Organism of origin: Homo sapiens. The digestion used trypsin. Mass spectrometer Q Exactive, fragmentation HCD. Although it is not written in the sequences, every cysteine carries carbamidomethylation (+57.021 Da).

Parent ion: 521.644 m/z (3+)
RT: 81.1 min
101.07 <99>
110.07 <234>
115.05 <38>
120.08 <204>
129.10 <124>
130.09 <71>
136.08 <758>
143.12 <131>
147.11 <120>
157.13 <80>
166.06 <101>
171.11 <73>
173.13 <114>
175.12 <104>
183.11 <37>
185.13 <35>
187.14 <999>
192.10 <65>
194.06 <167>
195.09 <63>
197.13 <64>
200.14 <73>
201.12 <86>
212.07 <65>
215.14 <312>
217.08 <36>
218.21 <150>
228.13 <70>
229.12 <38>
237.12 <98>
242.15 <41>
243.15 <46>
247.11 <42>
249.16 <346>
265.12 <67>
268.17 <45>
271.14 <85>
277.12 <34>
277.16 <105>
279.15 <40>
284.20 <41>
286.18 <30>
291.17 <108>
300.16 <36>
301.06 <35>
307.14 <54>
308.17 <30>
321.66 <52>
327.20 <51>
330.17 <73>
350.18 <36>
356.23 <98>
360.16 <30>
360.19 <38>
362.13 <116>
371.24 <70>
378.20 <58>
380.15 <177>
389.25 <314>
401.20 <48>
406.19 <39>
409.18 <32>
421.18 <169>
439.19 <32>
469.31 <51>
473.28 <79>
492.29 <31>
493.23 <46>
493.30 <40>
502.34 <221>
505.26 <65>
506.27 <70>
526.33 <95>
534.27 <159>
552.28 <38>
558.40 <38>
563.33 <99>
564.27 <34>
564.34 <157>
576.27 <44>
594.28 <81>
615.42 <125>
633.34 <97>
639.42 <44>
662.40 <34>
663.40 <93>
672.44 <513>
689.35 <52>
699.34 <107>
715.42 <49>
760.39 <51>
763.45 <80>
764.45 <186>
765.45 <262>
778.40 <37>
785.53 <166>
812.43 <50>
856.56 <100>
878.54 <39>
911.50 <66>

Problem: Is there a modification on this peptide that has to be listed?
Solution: Reportable modification: yes; a diglycine remnant of ubiquitin on K12.

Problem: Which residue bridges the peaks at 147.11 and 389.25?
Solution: A residue mass of 242.14, that of lysine (K) with a diglycine remnant of ubiquitin, matches the observed gap of 242.14.

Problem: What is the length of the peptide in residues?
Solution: 13 residues long.

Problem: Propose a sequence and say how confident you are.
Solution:
1) TLYTDIAIGLLK[+114.0429]K | 99%

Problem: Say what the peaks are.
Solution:
* 147.11 = y1
* 389.25 = y2
* 502.34 = y3
* 615.42 = y4
* 672.44 = y5
* 785.53 = y6
* 856.56 = y7
* 215.14 = b2
* 378.20 = b3
* 594.28 = b5
* 778.40 = b7
* 129.10 = y1-18
* 130.09 = y1-17
* 371.24 = y2-18
* 197.13 = b2-18
* 360.19 = b3-18
* 576.27 = b5-18
* 689.35 = b6-18
* 760.39 = b7-18
* 187.14 = a2
* 242.15 = AIG internal
* 284.20 = IGL internal
* 300.16 = DIA internal
* 330.17 = TDI internal
* 362.13 = YTD-18 internal
* 380.15 = YTD internal
* 401.20 = TDIA internal
* 469.31 = LLK[+114.0429] internal
* 493.23 = LYTD internal
* 526.33 = GLLK[+114.0429] internal
* 136.08 = Y immonium
Likely also present: YLTVAAVFR, charge 2, m/z 520.30; its peaks: y1 175.12, b2 277.16, y4 492.29, y5 563.33, y6 662.40, y7 763.45